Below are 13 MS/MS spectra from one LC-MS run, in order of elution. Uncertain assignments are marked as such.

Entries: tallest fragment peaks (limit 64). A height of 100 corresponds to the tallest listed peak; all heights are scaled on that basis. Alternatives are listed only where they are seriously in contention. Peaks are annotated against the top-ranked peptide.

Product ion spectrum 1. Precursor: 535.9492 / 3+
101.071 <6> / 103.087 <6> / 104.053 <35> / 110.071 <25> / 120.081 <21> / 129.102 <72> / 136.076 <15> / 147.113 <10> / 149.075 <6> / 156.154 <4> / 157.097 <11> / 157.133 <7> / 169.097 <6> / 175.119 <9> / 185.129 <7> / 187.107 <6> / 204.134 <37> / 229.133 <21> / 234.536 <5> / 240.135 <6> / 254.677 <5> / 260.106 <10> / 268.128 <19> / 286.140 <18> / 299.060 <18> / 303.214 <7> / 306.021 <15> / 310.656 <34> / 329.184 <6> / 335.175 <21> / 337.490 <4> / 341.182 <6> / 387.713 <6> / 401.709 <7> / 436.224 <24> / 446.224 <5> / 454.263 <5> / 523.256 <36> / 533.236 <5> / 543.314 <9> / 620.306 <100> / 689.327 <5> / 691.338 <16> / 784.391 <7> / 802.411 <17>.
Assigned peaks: [(147.113, "y1"), (335.175, "y2"), (436.224, "y3"), (523.256, "y4"), (620.306, "y5"), (310.656, "y5^2+"), (691.338, "y6"), (260.106, "b2"), (802.411, "b7"), (401.709, "b7^2+"), (129.102, "y1-H2O"), (157.133, "int(AL-CO)"), (169.097, "int(AP)"), (185.129, "int(AL)"), (268.128, "int(PST-H2O)"), (286.140, "int(PST)"), (101.071, "imm Q"), (104.053, "imm M")]
ID: MQKEITALAPSTM[+57.0215]K (leaning) or MQKEITALAPSTMK[+57.0215] (doubtful)
The fragments leave the site open.

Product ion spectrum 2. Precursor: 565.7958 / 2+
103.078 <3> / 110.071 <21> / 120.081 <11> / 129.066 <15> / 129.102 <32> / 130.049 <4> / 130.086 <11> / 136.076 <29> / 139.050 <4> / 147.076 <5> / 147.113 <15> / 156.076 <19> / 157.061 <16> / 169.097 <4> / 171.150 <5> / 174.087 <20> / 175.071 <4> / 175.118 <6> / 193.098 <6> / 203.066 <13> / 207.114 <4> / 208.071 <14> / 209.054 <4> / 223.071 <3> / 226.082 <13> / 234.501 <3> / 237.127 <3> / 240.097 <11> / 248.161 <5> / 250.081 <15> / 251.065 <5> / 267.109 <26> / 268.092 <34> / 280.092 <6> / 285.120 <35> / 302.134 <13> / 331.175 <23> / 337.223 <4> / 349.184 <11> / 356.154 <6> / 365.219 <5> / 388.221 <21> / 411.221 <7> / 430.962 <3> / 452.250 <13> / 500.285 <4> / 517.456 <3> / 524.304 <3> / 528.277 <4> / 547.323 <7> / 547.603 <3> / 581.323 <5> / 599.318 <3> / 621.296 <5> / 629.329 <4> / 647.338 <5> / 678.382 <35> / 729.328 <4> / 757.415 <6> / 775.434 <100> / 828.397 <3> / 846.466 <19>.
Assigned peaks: [(147.113, "y1"), (248.161, "y2"), (411.221, "y3"), (524.304, "y4"), (581.323, "y5"), (678.382, "y6"), (775.434, "y7"), (388.221, "y7^2+"), (846.466, "y8"), (157.061, "b1"), (285.120, "b2"), (356.154, "b3"), (129.102, "y1-H2O"), (130.086, "y1-NH3"), (331.175, "y6-NH3^2+"), (757.415, "y7-H2O"), (267.109, "b2-H2O"), (268.092, "b2-NH3"), (129.066, "a1"), (169.097, "int(AP)"), (365.219, "int(PPGL)"), (528.277, "int(PPGLY)"), (629.329, "int(PPGLYT)"), (136.076, "imm Y")]
ID: [+42.0106]-NQAPPGLYTK (fairly confident)
Chemical formula: C51H79N13O16; Theoretical neutral mass: 1129.5768 Da; Cleavages seen: 9 of 9; Protein: Argininosuccinate synthase (ASS1, P00966); Organism: Homo sapiens

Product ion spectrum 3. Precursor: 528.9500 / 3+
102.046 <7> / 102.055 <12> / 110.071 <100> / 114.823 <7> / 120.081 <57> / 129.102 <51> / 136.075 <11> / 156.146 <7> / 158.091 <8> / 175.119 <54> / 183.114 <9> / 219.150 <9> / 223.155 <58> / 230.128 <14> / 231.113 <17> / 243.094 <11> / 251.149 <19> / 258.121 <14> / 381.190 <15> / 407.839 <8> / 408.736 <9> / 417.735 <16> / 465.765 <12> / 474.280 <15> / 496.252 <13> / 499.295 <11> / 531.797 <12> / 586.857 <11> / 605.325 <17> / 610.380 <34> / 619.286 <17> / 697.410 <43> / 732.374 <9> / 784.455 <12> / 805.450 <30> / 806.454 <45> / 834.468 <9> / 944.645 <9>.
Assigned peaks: [(175.119, "y1"), (610.380, "y5"), (697.410, "y6"), (834.468, "y7"), (417.735, "y7^2+"), (474.280, "y8^2+"), (531.797, "y9^2+"), (605.325, "y10^2+"), (158.091, "y1-NH3"), (408.736, "y7-H2O^2+"), (465.765, "y8-NH3^2+"), (258.121, "b2-H2O"), (619.286, "b5-H2O"), (732.374, "b6-H2O"), (223.155, "int(LH-CO)"), (251.149, "int(LH)"), (110.071, "imm H"), (120.081, "imm F")]
ID: QFVFDLHSGKLHR via the M+1 peak (confident)
Chemical formula: C73H110N22O18; Theoretical neutral mass: 1582.8368 Da; Cleavages seen: 7 of 12; Protein: Endoplasmic reticulum resident protein 44 (ERP44, Q9BS26); Organism: Homo sapiens

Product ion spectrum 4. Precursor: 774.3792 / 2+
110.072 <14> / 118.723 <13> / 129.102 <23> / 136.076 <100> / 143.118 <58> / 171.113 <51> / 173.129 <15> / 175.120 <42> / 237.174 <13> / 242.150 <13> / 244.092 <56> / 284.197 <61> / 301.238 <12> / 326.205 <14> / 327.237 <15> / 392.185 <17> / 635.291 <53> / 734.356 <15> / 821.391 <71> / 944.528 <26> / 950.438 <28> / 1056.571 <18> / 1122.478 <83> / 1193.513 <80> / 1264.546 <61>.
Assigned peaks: [(175.120, "y1"), (635.291, "y6"), (734.356, "y7"), (821.391, "y8"), (950.438, "y9"), (1122.478, "y10"), (1193.513, "y11"), (1264.546, "y12"), (171.113, "b2"), (284.197, "b3"), (143.118, "a2"), (244.092, "int(AD[+57.0215])")]
ID: GILAAD[+57.0215]ESVGTMGNR (leaning)

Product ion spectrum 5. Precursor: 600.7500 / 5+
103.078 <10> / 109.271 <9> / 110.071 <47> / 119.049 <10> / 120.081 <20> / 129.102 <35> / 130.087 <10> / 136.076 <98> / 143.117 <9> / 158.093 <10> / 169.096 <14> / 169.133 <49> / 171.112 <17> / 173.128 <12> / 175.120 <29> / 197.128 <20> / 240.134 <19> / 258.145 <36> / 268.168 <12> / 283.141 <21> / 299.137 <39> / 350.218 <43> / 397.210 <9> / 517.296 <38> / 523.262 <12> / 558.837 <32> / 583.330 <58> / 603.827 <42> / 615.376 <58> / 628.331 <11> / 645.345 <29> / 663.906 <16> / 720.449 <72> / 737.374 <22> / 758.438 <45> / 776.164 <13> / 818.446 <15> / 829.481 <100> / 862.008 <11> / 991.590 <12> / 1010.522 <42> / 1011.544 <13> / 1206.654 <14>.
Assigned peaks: [(175.120, "y1"), (583.330, "y5"), (1010.522, "y9"), (1206.654, "y11"), (603.827, "y11^2+"), (350.218, "b3"), (558.837, "b10^2+"), (615.376, "b11^2+"), (663.906, "b12^2+"), (720.449, "b13^2+"), (158.093, "y1-NH3"), (829.481, "b8-NH3"), (143.117, "int(GL-CO)"), (169.096, "int(PA)"), (169.133, "int(PV-CO)"), (171.112, "int(GL)"), (197.128, "int(PV)"), (240.134, "int(VSA-H2O)"), (258.145, "int(VSA)"), (283.141, "int(PAN)"), (397.210, "int(PVAE)"), (110.071, "imm H")]
ID: IVHVGLVQNRIPLPANAPVAEQVSALHR via the M+1 peak (leaning) or IVHVGLVQNRIPLPAN[+0.9840]APVAEQVSALHR (doubtful)
A deamidated peptide is hard to tell from a heavier isotope of the unmodified one.
Protein: Beta-ureidopropionase (UPB1, Q9UBR1); Organism: Homo sapiens

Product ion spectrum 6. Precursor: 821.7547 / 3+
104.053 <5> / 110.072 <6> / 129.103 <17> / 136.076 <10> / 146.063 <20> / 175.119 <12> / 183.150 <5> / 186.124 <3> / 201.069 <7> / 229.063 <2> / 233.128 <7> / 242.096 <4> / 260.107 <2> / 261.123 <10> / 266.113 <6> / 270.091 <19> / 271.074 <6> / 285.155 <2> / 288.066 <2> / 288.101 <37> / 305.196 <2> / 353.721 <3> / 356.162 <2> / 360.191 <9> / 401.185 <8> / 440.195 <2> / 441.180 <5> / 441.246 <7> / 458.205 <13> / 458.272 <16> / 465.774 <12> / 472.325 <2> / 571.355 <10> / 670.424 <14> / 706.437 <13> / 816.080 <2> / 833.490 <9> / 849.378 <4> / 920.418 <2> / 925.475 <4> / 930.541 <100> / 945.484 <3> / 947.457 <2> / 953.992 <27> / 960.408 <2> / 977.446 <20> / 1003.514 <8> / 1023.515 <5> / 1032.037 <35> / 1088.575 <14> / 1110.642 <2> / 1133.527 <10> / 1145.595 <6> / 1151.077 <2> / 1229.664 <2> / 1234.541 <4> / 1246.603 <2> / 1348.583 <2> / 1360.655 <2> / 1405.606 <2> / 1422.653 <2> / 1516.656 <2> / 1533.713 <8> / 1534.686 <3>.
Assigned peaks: [(175.119, "y1"), (458.272, "y4"), (571.355, "y5"), (670.424, "y6"), (833.490, "y7"), (930.541, "y8"), (465.774, "y8^2+"), (925.475, "y16^2+"), (953.992, "y17^2+"), (1003.514, "y18^2+"), (1032.037, "y19^2+"), (1088.575, "y20^2+"), (1145.595, "y21^2+"), (288.101, "b2"), (401.185, "b3"), (458.205, "b4"), (1234.541, "b11"), (1348.583, "b12"), (1405.606, "b13"), (1533.713, "b14"), (441.246, "y4-NH3"), (945.484, "y17-NH3^2+"), (1023.515, "y19-NH3^2+"), (270.091, "b2-H2O"), (271.074, "b2-NH3"), (440.195, "b4-H2O"), (441.180, "b4-NH3"), (146.063, "a1"), (260.107, "a2"), (816.080, "precursor-NH3^3+"), (186.124, "int(GK)"), (233.128, "int(PY-CO)"), (261.123, "int(PY)"), (285.155, "int(NLG)"), (360.191, "int(PYV)"), (104.053, "imm M"), (136.076, "imm Y")]
ID: [+26.0157]-M[+15.9949]NLGVGAYRDDNGKPYVLPSVR (leaning)

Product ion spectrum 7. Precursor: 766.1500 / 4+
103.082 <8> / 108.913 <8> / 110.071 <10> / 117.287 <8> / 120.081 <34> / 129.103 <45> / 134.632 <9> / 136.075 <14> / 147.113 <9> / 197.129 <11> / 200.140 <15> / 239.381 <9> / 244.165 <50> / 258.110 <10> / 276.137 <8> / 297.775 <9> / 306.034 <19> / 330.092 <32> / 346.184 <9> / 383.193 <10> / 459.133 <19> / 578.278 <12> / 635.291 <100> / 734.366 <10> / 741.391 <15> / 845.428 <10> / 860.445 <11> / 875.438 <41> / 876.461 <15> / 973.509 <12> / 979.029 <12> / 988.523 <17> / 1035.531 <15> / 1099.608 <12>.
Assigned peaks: [(346.184, "y3"), (578.278, "y5"), (635.291, "y6"), (734.366, "y7"), (1099.608, "b10"), (258.110, "int(AAD)")]
ID: KELSEIAQSIVAN[+0.9840]GKGILAADESVGTMGNR via the M+2 peak (tentative) or KELSEIAQSIVANGKGILAADESVGTMGNR via the M+3 peak (doubtful)
A deamidated peptide is hard to tell from a heavier isotope of the unmodified one.

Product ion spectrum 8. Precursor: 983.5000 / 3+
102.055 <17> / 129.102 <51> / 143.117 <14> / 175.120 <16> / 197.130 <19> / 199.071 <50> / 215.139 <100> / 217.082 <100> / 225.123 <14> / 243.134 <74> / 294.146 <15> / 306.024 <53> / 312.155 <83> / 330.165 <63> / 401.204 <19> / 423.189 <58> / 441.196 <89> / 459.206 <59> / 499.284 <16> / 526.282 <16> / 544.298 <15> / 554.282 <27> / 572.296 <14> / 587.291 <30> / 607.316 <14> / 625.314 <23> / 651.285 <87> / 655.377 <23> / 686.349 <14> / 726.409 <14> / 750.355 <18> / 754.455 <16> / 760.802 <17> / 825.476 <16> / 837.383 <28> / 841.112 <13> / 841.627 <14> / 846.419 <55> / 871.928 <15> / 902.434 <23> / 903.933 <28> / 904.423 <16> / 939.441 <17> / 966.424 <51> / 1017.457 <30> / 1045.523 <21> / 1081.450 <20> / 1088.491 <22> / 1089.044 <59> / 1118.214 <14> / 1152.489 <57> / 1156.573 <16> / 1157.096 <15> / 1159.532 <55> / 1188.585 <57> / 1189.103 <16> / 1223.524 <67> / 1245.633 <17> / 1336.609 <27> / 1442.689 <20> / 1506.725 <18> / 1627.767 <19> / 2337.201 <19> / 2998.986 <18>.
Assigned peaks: [(175.120, "y1"), (651.285, "y6"), (750.355, "y7"), (837.383, "y8"), (966.424, "y9"), (1081.450, "y10"), (1152.489, "y11"), (1223.524, "y12"), (1336.609, "y13"), (1506.725, "y15"), (846.419, "y17^2+"), (903.933, "y18^2+"), (939.441, "y19^2+"), (1045.523, "y21^2+"), (1089.044, "y22^2+"), (1188.585, "y24^2+"), (243.134, "b2"), (330.165, "b3"), (459.206, "b4"), (572.296, "b5"), (587.291, "y6-CH4SO"), (902.434, "y9-CH4SO"), (1017.457, "y10-CH4SO"), (1088.491, "y11-CH4SO"), (1159.532, "y12-CH4SO"), (871.928, "y18-CH4SO^2+"), (225.123, "b2-H2O"), (312.155, "b3-H2O"), (441.196, "b4-H2O"), (554.282, "b5-H2O"), (625.314, "b6-H2O"), (2337.201, "b24-NH3"), (102.055, "a1"), (215.139, "a2"), (544.298, "a5"), (199.071, "int(SE-H2O)"), (217.082, "int(SE)"), (401.204, "int(SEIA)")]
ID: ELSEIAQSIVAN[+0.9840]GKGILAADESVGTM[+15.9949]GNR via the M+1 peak (fairly confident)
Chemical formula: C122H207N35O47S; Theoretical neutral mass: 2946.4604 Da; Cleavages seen: 19 of 28; Protein: Fructose-bisphosphate aldolase B (ALDOB, P05062); Organism: Homo sapiens

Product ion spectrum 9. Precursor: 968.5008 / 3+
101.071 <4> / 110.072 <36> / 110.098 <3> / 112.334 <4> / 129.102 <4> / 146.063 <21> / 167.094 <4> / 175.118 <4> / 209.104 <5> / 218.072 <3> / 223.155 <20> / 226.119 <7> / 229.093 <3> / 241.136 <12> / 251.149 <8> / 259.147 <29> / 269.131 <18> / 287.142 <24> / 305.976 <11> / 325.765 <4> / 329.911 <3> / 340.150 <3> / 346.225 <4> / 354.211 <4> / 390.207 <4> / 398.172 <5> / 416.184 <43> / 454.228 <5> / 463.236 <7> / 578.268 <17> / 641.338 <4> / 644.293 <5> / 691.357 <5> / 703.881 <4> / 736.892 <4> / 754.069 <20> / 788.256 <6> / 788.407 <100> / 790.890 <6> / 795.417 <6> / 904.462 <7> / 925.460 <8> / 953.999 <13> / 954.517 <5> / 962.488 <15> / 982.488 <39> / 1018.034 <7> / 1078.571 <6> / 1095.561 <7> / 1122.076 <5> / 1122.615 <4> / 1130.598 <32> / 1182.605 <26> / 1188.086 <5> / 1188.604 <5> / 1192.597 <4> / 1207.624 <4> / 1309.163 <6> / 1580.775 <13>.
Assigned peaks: [(175.118, "y1"), (390.207, "y4"), (578.268, "y6"), (691.357, "y7"), (788.407, "y8"), (925.460, "y9"), (463.236, "y9^2+"), (982.488, "y10"), (1095.561, "y11"), (1182.605, "y12"), (641.338, "y13^2+"), (1580.775, "y17"), (790.890, "y17^2+"), (904.462, "y19^2+"), (953.999, "y20^2+"), (1018.034, "y21^2+"), (1130.598, "y23^2+"), (1309.163, "y26^2+"), (287.142, "b2"), (416.184, "b3"), (644.293, "b5"), (454.228, "y9-H2O^2+"), (1122.076, "y23-NH3^2+"), (269.131, "b2-H2O"), (398.172, "b3-H2O"), (1078.571, "b9-H2O"), (1192.597, "b10-H2O"), (146.063, "a1"), (259.147, "a2"), (962.488, "precursor-H2O^3+"), (226.119, "int(PQ)"), (229.093, "int(NGG)"), (354.211, "int(PQK)"), (101.071, "imm Q"), (110.072, "imm H")]
ID: [+42.0106]-MLEIDPQKVNINGGAVSLGHPIGMSGAR (fairly confident)
Chemical formula: C124H207N37O39S2; Theoretical neutral mass: 2902.4793 Da; Cleavages seen: 17 of 27; Protein: Acetyl-CoA acetyltransferase, mitochondrial (ACAT1, P24752); Organism: Homo sapiens

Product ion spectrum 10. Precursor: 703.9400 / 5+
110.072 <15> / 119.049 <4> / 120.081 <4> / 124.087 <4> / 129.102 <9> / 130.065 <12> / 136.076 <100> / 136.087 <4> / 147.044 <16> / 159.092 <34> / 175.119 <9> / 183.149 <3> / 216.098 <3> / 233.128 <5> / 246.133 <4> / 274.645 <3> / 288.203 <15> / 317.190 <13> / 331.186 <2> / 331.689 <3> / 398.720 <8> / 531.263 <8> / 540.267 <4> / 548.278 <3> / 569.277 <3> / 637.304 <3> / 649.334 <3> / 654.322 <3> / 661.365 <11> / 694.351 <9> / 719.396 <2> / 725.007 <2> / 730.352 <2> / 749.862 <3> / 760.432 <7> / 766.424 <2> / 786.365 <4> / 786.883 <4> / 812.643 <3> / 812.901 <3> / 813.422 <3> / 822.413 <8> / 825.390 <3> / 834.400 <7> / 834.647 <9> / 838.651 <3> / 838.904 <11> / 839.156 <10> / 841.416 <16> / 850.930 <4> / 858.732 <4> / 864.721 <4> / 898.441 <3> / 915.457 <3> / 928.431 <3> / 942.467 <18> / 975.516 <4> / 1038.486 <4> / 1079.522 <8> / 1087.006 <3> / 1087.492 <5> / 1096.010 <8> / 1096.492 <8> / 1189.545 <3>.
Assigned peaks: [(175.119, "y1"), (288.203, "y2"), (694.351, "y5"), (841.416, "y6"), (942.467, "y7"), (1079.522, "y8"), (540.267, "y8^2+"), (858.732, "b20^3+"), (531.263, "y8-H2O^2+"), (749.862, "y11-NH3^2+"), (813.422, "y12-H2O^2+"), (216.098, "int(TN)"), (110.072, "imm H"), (120.081, "imm F"), (136.076, "imm Y"), (159.092, "imm W")]
ID: [+42.0106]-YPIEHGIITNWDDM[+15.9949]EKIWHHTFYNELR (doubtful)

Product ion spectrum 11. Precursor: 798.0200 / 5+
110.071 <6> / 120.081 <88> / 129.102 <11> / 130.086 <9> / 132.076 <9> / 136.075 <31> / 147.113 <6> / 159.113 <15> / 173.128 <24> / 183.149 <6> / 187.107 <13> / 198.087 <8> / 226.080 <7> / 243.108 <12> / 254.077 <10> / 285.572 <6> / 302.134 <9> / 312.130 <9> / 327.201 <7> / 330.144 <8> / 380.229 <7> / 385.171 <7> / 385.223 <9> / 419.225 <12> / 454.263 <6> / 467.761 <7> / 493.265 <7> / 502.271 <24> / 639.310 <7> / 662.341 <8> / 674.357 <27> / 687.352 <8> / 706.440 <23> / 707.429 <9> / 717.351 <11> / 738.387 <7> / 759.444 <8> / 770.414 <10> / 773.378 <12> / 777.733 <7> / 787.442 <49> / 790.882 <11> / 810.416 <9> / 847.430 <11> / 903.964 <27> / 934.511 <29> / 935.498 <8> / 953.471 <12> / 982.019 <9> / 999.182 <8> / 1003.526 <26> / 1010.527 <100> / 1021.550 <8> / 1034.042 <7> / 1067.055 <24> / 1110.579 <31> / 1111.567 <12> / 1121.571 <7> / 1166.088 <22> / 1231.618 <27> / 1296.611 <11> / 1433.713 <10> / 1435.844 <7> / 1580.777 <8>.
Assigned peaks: [(147.113, "y1"), (419.225, "y4"), (662.341, "y6"), (953.471, "y8"), (1433.713, "y12"), (717.351, "y12^2+"), (1580.777, "y13"), (790.882, "y13^2+"), (847.430, "y14^2+"), (903.964, "y15^2+"), (982.019, "y17^2+"), (1010.527, "y18^2+"), (1067.055, "y19^2+"), (1110.579, "y20^2+"), (1231.618, "y22^2+"), (674.357, "b5"), (787.442, "b6"), (934.511, "b7"), (467.761, "b7^2+"), (1021.550, "b8"), (129.102, "y1-H2O"), (130.086, "y1-NH3"), (187.107, "y2-NH3"), (773.378, "y7-NH3"), (1166.088, "y21-NH3^2+"), (770.414, "b6-NH3"), (385.223, "b6-H2O^2+"), (1003.526, "b8-H2O"), (502.271, "b8-H2O^2+"), (810.416, "b14-NH3^2+"), (759.444, "a6"), (243.108, "int(NQ)"), (302.134, "int(SVD)"), (327.201, "int(IGGV)"), (110.071, "imm H"), (120.081, "imm F"), (136.075, "imm Y")]
ID: QFREILFSVDSSINQSIGGVILFHETLYQKDSQGK via the M+2 peak (fairly confident)
Chemical formula: C179H279N47O56; Theoretical neutral mass: 3983.0429 Da; Cleavages seen: 17 of 34; Protein: Fructose-bisphosphate aldolase B (ALDOB, P05062); Organism: Homo sapiens

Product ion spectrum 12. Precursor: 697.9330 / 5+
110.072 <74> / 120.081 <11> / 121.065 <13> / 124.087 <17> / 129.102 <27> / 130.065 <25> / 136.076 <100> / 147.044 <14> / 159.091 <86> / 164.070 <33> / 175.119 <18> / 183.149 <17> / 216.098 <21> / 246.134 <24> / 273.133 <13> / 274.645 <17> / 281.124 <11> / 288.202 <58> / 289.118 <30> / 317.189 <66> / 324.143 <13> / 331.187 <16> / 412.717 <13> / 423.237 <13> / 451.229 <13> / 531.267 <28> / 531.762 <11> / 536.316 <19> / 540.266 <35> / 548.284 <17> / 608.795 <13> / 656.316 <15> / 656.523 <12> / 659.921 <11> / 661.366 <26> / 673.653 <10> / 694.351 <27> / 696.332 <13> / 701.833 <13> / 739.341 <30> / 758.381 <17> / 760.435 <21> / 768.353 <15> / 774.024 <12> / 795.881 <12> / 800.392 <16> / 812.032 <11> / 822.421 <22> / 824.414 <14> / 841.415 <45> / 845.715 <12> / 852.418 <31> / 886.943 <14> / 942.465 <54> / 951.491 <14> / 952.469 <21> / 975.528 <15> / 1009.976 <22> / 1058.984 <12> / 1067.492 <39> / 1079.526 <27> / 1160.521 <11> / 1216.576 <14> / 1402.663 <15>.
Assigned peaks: [(175.119, "y1"), (288.202, "y2"), (694.351, "y5"), (841.415, "y6"), (942.465, "y7"), (1079.526, "y8"), (540.266, "y8^2+"), (1216.576, "y9"), (608.795, "y9^2+"), (1402.663, "y10"), (701.833, "y10^2+"), (758.381, "y11^2+"), (822.421, "y12^2+"), (886.943, "y13^2+"), (952.469, "y14^2+"), (1009.976, "y15^2+"), (673.653, "y15^3+"), (1067.492, "y16^2+"), (1160.521, "y17^2+"), (774.024, "y17^3+"), (812.032, "y18^3+"), (845.715, "y19^3+"), (739.341, "b6"), (852.418, "b7"), (951.491, "b8"), (531.267, "y8-H2O^2+"), (1058.984, "y16-NH3^2+"), (216.098, "int(TN)"), (324.143, "int(WH)"), (110.072, "imm H"), (120.081, "imm F"), (136.076, "imm Y"), (159.091, "imm W")]
ID: [+42.0106]-YPIEHGIVTNWDDMEKIWHHTFYNELR (fairly confident)
Chemical formula: C161H225N41O45S; Theoretical neutral mass: 3484.6299 Da; Cleavages seen: 19 of 26

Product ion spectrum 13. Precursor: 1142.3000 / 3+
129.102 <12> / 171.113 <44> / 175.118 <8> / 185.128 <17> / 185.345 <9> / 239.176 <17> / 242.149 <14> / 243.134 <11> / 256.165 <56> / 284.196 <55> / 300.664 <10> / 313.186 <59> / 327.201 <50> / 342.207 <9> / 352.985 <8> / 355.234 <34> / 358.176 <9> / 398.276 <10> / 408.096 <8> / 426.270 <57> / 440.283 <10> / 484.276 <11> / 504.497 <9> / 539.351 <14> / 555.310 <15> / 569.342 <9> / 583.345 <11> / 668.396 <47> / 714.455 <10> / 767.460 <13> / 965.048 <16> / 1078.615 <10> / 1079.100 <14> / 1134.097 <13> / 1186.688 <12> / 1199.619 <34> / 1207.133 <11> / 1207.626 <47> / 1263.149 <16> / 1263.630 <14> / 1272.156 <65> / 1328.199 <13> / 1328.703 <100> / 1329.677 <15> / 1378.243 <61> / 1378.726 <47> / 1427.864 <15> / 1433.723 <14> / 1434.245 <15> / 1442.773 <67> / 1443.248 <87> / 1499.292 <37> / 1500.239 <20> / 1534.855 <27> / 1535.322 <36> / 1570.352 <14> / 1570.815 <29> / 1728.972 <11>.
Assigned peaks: [(1186.688, "y10"), (1427.864, "y12"), (714.455, "y12^2+"), (1728.972, "y15"), (1207.626, "y21^2+"), (1272.156, "y22^2+"), (1328.703, "y23^2+"), (1378.243, "y24^2+"), (1442.773, "y25^2+"), (1499.292, "y26^2+"), (1570.352, "y28^2+"), (171.113, "b2"), (284.196, "b3"), (355.234, "b4"), (426.270, "b5"), (539.351, "b6"), (668.396, "b7"), (767.460, "b8"), (129.102, "y1-H2O"), (1134.097, "y20-H2O^2+"), (1263.149, "y22-H2O^2+"), (1263.630, "y22-NH3^2+"), (1433.723, "y25-H2O^2+"), (1434.245, "y25-NH3^2+"), (398.276, "a5"), (185.128, "int(AI)"), (243.134, "int(LE)"), (256.165, "int(AIA)"), (327.201, "int(AIAA)")]
ID: VAIAALEVLEEENLAEN[+0.9840]ADKLGIILRNELMK via the M+2 peak (tentative) or VAIAALEVLEEEN[+0.9840]LAENADKLGIILRNELMK via the M+2 peak (tentative)
Protein: Ornithine aminotransferase, mitochondrial (OAT, P04181); Organism: Homo sapiens

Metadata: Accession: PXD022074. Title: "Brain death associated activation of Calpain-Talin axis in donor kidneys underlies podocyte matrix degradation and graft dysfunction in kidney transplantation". In terms of species, the sample is from Homo sapiens. The sample: run type: fraction series; material: kidney cortex biopsy, pooled; fraction: gel slice 15. Protease: trypsin. Mass spectrometer: Q Exactive HF.